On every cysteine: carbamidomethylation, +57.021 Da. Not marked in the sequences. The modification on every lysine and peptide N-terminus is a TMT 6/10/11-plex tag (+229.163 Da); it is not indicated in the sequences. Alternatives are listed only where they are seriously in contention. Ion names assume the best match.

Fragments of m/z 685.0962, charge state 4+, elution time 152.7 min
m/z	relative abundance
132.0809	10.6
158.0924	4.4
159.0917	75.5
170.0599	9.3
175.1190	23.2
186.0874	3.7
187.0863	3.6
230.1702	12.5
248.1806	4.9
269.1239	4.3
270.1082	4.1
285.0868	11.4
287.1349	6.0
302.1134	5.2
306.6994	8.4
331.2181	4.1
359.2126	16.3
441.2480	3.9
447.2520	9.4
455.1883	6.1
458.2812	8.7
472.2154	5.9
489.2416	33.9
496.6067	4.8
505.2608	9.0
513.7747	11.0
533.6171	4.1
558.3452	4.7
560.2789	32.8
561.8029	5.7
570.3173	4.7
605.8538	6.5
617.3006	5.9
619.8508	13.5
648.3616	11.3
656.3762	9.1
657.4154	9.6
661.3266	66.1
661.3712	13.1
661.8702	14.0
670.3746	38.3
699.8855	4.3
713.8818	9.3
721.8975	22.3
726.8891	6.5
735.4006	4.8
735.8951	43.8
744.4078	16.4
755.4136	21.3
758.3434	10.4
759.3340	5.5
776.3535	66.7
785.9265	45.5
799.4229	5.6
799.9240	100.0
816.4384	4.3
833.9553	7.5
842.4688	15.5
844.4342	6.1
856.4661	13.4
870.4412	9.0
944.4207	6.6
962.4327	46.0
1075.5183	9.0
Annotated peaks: 159.0917 [Imm-W]; 776.3535 [y7]; 661.3266 [y6]; 962.4327 [y8]; 489.2416 [y4]; 560.2789 [y5]; 175.1190 [y1]; 755.4136 [b5-CH4SO]; 359.2126 [b1]; 230.1702 [intact tag]; 758.3434 [y7-H2O]; 1075.5183 [y9]; 870.4412 [b6-CH4SO]; 458.2812 [b2]; 944.4207 [y8-H2O]; 287.1349 [y2-NH3]; 472.2154 [y4-NH3]; 759.3340 [y7-NH3]; 302.1134 [internal WD]; 158.0924 [y1-NH3]; 331.2181 [a1]; 186.0874 [internal GQ]
Peptide call: EVM(ox)VDDRLVTMQIWDTAGQER
Reliability: tentative
Also possible: EVMVDDRLVTM(ox)QIWDTAGQER, tentative
Same sequence; the site is what is uncertain.
Organism: Homo sapiens
Measured neutral mass: 2736.356 Da

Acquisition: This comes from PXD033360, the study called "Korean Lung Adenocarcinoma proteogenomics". The specimen is from Homo sapiens. Recorded for this sample: material: lung tissue; clinical group: never-smoker lung adenocarcinoma without EGFR or ALK alteration; extract: tryptic peptides, high-pH reversed-phase fraction, global proteome; fraction: 13. Protein cleavage by trypsin. Instrument: Q Exactive (fragmentation by HCD).